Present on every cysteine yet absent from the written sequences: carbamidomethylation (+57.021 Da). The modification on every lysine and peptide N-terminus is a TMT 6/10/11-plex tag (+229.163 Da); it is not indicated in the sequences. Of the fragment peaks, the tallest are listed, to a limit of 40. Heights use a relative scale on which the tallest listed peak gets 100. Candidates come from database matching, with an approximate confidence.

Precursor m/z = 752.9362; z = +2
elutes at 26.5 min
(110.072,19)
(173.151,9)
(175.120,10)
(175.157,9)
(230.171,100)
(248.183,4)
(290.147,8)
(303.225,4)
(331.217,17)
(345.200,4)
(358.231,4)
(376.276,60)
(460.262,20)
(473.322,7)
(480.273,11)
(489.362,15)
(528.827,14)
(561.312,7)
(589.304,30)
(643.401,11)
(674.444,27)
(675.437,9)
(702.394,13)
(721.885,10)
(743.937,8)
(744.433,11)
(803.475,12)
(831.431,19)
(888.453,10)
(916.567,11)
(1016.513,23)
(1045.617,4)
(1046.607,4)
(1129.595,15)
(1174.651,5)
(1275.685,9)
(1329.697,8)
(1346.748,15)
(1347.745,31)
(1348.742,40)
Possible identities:
#1 TEELEGQIK (very strong, 99%)
Error: +1.9 ppm
Explained intensity: 62%
Source protein: Early endosome antigen 1 (EEA1, Q15075)
Residues: 725-733
Species: Homo sapiens
Residues the ladder does not order: none
Assignments: 376.28 = y1 +K, 489.36 = y2 +I, 674.44 = y4 +GQ, 916.57 = y6 +LE, 1045.62 = y7 +E, 1174.65 = y8 +E, 331.22 = b1 +T, 460.26 = b2 +E, 589.30 = b3 +E, 702.39 = b4 +L, 831.43 = b5 +E, 888.45 = b6 +G, 1016.51 = b7 +Q, 1129.60 = b8 +I, 303.23 = a1, 561.31 = a3, 743.94 = precursor-H2O(2+), 230.17 = tag ion, 744.43 = precursor-H2O(2+)+i

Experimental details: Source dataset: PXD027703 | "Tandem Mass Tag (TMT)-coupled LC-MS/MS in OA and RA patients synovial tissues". Species: Homo sapiens. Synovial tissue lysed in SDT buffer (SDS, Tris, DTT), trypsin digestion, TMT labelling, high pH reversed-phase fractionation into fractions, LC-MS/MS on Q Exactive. Sample details: run type: fraction series; material: synovial tissue; mixed groups: rheumatoid arthritis pools and osteoarthritis pools; extract: high pH reversed-phase peptide fraction. The peptides result from digestion with trypsin. For these measurements the instrument was Q Exactive and fragmentation was done by HCD.